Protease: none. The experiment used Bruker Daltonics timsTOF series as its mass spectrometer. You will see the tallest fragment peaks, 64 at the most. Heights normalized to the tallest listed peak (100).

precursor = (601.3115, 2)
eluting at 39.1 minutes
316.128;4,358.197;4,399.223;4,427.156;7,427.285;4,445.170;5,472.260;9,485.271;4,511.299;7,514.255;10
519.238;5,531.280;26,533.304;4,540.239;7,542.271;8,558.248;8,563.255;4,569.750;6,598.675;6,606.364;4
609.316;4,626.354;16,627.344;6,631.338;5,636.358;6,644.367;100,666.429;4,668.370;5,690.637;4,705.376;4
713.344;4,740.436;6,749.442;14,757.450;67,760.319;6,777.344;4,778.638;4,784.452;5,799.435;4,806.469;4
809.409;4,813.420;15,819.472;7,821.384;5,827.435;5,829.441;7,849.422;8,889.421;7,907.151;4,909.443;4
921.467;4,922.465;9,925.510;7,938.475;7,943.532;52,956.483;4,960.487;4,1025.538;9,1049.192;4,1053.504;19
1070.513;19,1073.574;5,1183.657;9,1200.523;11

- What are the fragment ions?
  316.128 -> internal EW; 427.156 -> b3-H2O; 445.170 -> b3; 472.260 -> y7++; 514.255 -> y4-NH3; 531.280 -> y4; 540.239 -> b4-H2O; 558.248 -> b4; 626.354 -> y5-H2O; 627.344 -> y5-NH3; 644.367 -> y5; 740.436 -> y6-NH3; 757.450 -> y6; 799.435 -> a6; 809.409 -> b6-H2O; 827.435 -> b6; 925.510 -> y7-H2O; 938.475 -> b7-H2O; 943.532 -> y7; 956.483 -> b7; 1053.504 -> b8-NH3; 1070.513 -> b8

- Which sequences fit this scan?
  EEWLLRENI
Reliability: 99%
Other contenders: none in contention